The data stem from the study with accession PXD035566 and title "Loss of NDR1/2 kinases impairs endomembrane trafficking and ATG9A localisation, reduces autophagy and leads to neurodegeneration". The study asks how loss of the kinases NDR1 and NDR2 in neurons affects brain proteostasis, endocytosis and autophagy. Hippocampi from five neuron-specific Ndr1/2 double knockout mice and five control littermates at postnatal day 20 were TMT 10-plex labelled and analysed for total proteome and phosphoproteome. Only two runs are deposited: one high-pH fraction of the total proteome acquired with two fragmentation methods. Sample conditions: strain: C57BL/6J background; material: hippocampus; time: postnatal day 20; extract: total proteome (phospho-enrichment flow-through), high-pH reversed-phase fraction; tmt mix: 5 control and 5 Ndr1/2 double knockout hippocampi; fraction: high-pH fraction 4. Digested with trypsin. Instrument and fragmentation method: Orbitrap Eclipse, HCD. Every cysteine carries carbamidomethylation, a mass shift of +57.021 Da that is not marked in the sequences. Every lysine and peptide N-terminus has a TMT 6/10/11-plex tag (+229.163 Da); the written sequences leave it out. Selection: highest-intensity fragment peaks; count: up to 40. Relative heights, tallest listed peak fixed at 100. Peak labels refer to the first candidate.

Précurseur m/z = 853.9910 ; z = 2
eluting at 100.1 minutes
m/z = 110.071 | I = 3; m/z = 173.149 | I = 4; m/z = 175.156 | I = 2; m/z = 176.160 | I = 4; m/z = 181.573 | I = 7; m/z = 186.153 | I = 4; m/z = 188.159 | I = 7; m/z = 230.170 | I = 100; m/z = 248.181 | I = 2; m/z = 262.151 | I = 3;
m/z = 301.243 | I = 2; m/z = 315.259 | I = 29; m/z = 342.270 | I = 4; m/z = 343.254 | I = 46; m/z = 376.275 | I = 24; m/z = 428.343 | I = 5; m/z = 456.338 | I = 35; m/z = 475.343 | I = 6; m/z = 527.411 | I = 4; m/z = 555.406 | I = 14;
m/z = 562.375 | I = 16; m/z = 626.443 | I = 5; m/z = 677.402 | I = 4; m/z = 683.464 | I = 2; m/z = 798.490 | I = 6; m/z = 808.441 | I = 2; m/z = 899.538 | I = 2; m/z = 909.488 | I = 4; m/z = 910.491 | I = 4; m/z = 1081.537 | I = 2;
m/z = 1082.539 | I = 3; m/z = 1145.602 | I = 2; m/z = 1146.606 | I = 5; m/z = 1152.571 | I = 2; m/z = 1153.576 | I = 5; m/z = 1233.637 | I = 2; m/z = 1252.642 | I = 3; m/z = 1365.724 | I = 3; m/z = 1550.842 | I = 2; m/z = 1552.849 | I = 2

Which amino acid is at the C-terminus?
The residue is lysine (K).

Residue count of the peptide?
The peptide is 12 residues long.

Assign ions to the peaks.
376.28 → y1
475.34 → y2
562.38 → y3
677.40 → y4
808.44 → y5
909.49 → y6
1081.54 → y8
1152.57 → y9
343.25 → b1
456.34 → b2
555.41 → b3
626.44 → b4
683.46 → b5
798.49 → b6
899.54 → b7
1145.60 → b9
1233.64 → y10-H2O
315.26 → a1
428.34 → a2
527.41 → a3
230.17 → tag ion
910.49 → y6 iso1
1082.54 → y8 iso1

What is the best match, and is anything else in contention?
ILVAGDTMDSVK, 99%

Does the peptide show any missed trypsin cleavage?
Zero missed sites.

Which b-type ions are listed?
b1, b2, b3, b4, b5, b6, b7 and b9.